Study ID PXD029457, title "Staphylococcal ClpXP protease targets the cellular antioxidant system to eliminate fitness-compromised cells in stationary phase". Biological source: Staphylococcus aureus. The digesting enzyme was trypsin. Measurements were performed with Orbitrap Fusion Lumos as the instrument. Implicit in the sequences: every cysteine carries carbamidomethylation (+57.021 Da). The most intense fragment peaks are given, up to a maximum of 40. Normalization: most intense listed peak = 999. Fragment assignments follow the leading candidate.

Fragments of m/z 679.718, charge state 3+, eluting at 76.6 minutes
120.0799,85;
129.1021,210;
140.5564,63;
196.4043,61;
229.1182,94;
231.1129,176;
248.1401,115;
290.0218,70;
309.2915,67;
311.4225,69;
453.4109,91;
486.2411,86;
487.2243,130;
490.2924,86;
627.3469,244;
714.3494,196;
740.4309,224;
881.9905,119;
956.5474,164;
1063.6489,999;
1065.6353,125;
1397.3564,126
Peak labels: y4 = 490.2924, y5 = 627.3469, y6 = 740.4309, y9 = 1063.6489, y1-H2O = 129.1021, b4-H2O = 486.2411, b4-NH3 = 487.2243, b6-H2O = 714.3494, a2 = 248.1401, LD internal = 229.1182, imm. F = 120.0799
Proposed peptide: QFLDLDNKPILIHTLEK
How sure: 45%
Could also be: QFLDIDNKPILIHTIEK, probability 45%
Observed mass: 2036.132 Da